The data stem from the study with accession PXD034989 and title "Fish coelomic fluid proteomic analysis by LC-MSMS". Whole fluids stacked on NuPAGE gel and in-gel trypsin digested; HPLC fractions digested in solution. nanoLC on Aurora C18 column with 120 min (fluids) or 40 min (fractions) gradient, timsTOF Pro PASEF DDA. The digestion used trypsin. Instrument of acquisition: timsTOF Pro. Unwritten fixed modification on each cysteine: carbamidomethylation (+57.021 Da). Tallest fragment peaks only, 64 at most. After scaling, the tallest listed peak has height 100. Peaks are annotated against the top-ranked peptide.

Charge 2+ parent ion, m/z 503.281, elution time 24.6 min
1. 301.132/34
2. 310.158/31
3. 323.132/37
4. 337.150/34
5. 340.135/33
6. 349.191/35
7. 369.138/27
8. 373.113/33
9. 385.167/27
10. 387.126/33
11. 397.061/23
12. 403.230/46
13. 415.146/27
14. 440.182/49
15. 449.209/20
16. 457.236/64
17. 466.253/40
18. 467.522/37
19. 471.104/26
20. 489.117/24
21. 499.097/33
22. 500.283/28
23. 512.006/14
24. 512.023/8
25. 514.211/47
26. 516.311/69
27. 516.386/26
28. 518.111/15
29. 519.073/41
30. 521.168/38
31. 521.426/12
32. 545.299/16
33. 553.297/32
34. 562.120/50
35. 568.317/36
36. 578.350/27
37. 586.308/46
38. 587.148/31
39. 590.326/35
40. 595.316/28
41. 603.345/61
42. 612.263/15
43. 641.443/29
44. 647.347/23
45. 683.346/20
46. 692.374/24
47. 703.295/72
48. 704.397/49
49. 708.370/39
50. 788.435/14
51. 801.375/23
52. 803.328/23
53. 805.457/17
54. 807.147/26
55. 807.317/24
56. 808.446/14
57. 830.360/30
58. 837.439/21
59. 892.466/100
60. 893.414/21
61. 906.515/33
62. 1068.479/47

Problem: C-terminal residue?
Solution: The residue is arginine (R).

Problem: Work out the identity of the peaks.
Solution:
y3	403.230
y4	516.311
y6	704.397
y7	805.457
y8	892.466
b6	603.345

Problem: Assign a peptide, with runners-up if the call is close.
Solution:
1. LSTTSLVER [0.99]

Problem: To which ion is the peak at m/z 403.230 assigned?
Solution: m/z 403.230 = y3; the last 3 residues (VER), charge 1+.

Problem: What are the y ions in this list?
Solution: y3, y4, y6, y7 and y8.

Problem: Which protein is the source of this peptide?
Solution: Alpha-2-macroglobulin-like (LOC109096700, A0A9Q9X6C2, Cyprinus carpio), residues 1357 to 1365; it is shared, with other genes numbering 1.